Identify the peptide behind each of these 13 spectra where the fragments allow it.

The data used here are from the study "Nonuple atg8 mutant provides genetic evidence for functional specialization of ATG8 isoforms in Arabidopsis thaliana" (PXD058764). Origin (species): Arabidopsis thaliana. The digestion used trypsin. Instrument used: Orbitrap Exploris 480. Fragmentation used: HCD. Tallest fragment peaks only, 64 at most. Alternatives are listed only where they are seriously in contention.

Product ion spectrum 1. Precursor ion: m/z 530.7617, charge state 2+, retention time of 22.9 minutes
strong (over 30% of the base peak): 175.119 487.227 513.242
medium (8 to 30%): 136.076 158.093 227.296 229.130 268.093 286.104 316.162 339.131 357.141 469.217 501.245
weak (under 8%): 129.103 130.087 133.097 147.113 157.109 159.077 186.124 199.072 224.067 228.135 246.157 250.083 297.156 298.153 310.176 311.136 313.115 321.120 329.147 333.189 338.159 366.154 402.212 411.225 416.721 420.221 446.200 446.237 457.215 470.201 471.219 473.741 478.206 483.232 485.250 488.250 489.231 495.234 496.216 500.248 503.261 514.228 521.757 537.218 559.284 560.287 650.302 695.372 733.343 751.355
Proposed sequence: GGGGHGGGITYK - 0.90
Modifications: none
Explained intensity: 13%
Observed mass: 1059.509 Da
Stretches of unproven order: none
Identified fragments:
y_1-H2O	129.103
y_1-NH3	130.087
Y immonium	136.076
y_1	147.113
y_2	310.176
a_5	338.159
b_5	366.154
y_3	411.225
y_8^2+	416.721
y_10^2+	473.741
p-H2O^2+	521.757
b_8	537.218
b_9	650.302
y_7	695.372
b_10-H2O	733.343
b_10	751.355

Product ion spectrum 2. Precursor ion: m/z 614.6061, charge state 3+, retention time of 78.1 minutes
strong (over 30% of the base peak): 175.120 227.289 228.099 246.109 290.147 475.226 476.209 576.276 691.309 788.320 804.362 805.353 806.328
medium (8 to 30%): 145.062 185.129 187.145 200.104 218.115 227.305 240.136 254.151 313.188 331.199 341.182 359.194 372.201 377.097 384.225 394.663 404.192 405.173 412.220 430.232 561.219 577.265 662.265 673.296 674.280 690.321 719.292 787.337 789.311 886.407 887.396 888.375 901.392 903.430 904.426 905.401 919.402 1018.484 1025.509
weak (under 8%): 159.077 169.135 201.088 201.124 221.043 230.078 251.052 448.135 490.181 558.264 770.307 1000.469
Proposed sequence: not identified
Observed mass: 1840.796 Da

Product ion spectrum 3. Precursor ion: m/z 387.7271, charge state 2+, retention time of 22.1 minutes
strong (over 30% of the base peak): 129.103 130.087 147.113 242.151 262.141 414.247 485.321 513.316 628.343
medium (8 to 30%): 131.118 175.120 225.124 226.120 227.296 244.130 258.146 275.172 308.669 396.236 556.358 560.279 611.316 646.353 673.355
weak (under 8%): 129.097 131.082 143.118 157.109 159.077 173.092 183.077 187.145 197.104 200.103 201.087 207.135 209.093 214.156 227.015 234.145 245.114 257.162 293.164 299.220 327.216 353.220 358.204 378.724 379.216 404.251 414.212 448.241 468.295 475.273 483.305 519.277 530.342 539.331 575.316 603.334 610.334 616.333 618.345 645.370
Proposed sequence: RGISVDK - 0.70
Observed mass: 773.440 Da
Identified fragments:
y_1-H2O	129.103
y_1-NH3	130.087
y_1	147.113
b_2-NH3	197.104
y_2-H2O	244.130
y_2-NH3	245.114
b_5^2+	257.162
GIS internal	258.146
y_2	262.141
a_3	299.220
b_3	327.216
p-H2O^2+	378.724
p-NH3^2+	379.216
b_4-H2O	396.236
b_4	414.247
y_4	448.241
a_5	485.321
b_5	513.316
b_6-H2O	610.334
b_6-NH3	611.316
y_6	618.345
b_6	628.343

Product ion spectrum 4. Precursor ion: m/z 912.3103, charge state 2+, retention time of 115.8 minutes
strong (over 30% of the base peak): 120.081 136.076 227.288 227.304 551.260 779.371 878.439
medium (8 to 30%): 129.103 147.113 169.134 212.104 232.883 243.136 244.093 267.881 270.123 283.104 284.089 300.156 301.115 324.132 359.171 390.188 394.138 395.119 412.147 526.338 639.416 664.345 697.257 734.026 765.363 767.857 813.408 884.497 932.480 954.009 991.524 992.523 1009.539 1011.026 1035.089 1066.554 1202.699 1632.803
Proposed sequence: unidentified
Observed mass: 1822.606 Da

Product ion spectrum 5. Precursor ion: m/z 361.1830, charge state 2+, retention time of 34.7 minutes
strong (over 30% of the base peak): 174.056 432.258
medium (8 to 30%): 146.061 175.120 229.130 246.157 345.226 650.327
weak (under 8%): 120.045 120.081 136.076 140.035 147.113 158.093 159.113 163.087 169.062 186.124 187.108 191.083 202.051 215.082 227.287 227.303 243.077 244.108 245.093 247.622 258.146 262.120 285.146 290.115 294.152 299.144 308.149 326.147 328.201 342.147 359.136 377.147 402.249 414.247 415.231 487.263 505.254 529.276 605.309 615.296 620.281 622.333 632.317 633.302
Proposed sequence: no confident match
Observed mass: 720.351 Da

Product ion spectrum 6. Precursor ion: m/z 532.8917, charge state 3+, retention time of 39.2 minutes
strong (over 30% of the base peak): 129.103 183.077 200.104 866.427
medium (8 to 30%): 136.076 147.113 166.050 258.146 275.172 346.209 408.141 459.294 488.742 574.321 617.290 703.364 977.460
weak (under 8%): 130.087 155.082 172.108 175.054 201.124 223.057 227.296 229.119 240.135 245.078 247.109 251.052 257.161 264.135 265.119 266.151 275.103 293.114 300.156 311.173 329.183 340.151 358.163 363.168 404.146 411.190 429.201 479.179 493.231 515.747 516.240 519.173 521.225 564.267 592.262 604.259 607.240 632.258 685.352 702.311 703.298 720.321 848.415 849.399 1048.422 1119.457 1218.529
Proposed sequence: unassigned
Observed mass: 1595.653 Da

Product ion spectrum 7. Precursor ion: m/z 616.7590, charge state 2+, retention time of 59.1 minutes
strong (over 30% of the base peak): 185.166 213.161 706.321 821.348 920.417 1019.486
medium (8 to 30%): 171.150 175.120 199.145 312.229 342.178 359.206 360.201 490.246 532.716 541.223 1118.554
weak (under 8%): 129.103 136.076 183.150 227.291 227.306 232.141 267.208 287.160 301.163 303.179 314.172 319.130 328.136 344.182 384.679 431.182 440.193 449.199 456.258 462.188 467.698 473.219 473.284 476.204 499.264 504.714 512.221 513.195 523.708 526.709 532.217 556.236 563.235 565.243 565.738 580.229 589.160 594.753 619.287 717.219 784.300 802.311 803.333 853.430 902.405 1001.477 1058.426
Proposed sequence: unknown
Observed mass: 1231.503 Da

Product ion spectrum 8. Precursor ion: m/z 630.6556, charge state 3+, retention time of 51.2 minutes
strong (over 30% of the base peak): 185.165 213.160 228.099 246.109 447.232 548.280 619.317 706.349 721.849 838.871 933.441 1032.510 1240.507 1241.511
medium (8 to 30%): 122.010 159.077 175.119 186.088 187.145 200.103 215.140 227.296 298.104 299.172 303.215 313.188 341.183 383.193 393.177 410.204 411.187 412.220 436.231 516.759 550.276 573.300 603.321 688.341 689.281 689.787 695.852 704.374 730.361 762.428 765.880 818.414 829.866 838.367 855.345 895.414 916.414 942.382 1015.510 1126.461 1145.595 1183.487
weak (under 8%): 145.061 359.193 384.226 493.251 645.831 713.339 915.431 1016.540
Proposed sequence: not identified
Observed mass: 1888.945 Da

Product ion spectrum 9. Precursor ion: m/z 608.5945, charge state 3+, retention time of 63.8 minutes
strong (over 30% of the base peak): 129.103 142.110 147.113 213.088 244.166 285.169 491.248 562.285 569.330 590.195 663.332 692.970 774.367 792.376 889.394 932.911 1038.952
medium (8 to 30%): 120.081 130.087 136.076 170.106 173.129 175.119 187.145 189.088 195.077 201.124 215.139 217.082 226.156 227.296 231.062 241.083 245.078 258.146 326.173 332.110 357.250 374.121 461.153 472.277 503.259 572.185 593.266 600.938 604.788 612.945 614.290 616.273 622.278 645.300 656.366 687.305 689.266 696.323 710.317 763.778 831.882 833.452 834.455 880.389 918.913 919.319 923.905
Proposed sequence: TDDEEVDDLETASQEK - 0.99
Modifications: none
Explained intensity: 35%
Observed mass: 1822.762 Da
Stretches of unproven order: T1-D2, S13-E15
Identified fragments:
y_1-H2O	129.103
y_1-NH3	130.087
y_1	147.113
a_2	189.088
b_2	217.082
y_2-H2O	258.146
b_3	332.110
DEE internal	374.121
b_4	461.153
y_4	491.248
y_5	562.285
b_5-H2O	572.185
b_5	590.195
y_6	663.332
b_6	689.266
y_7-H2O	774.367
y_7	792.376
b_8	919.319

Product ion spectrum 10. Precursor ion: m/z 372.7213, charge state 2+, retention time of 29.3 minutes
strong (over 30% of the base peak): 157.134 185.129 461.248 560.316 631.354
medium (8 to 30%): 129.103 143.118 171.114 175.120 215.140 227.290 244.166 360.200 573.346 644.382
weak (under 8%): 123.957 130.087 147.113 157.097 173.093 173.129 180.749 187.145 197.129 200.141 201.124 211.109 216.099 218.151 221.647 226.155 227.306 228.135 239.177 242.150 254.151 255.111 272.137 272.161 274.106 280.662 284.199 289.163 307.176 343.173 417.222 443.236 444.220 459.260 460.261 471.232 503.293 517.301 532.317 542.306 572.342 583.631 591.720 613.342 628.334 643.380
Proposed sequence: LAVTANR - 0.95
Modifications: none
Explained intensity: 74%
Observed mass: 743.428 Da
Stretches of unproven order: none
Identified fragments:
AV-CO internal	143.118
a_2	157.134
AV internal	171.114
TA internal	173.093
VT-CO internal	173.129
y_1	175.120
b_2	185.129
VT internal	201.124
AVT-H2O internal	254.151
y_2-NH3	272.137
AVT internal	272.161
y_5^2+	280.662
b_3	284.199
y_2	289.163
y_6-H2O^2+	307.176
y_3-NH3	343.173
y_3	360.200
y_4-H2O	443.236
y_4-NH3	444.220
y_4	461.248
y_5-H2O	542.306
y_5	560.316
y_6-H2O	613.342
y_6	631.354

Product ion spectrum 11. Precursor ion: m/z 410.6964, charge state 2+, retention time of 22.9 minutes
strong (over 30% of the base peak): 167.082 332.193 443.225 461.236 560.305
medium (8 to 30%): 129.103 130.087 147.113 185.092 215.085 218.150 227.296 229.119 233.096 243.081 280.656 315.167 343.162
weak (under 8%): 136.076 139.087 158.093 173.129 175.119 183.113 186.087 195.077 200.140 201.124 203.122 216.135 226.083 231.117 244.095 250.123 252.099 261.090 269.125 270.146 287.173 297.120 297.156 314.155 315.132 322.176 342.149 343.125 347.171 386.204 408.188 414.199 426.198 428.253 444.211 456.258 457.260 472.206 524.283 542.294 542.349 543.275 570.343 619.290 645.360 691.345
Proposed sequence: EMVENAK - 0.98
Modifications: none
Explained intensity: 66%
Observed mass: 819.378 Da
Stretches of unproven order: none
Identified fragments:
y_1-H2O	129.103
y_1-NH3	130.087
y_1	147.113
NA-CO internal	158.093
NA internal	186.087
y_2-H2O	200.140
y_2-NH3	201.124
MV-CO internal	203.122
y_2	218.150
EN-H2O internal	226.083
VE internal	229.119
MV internal	231.117
a_2	233.096
b_2-H2O	243.081
EN internal	244.095
b_2	261.090
y_5^2+	280.656
ENA-H2O internal	297.120
ENA internal	315.132
y_3-NH3	315.167
y_3	332.193
b_3-H2O	342.149
VEN internal	343.162
VENA internal	414.199
y_4-H2O	443.225
y_4-NH3	444.211
y_4	461.236
y_5-H2O	542.294
y_5-NH3	543.275
y_5	560.305
y_6	691.345

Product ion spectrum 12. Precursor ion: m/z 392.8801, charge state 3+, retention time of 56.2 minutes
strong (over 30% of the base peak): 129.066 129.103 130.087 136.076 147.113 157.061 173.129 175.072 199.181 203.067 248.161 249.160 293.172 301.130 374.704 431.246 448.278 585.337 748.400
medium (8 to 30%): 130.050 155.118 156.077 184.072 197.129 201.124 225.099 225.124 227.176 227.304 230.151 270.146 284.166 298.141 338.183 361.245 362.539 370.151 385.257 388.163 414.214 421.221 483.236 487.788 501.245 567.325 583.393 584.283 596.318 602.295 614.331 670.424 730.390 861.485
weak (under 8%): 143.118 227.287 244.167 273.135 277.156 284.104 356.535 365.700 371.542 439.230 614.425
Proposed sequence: no peptide assigned
Observed mass: 1175.618 Da

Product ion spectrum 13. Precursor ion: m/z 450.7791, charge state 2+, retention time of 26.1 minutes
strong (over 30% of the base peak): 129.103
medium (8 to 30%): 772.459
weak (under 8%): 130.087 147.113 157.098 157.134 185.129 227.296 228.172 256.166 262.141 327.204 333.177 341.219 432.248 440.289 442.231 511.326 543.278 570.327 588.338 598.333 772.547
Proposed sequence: KAIAQELK - 0.60; else KALGVGDIK - 0.10
Observed mass: 899.544 Da
Identified fragments for the first candidate:
y_1-H2O	129.103
y_1-NH3	130.087
y_1	147.113
y_5-H2O	570.327
y_5	588.338
y_7	772.459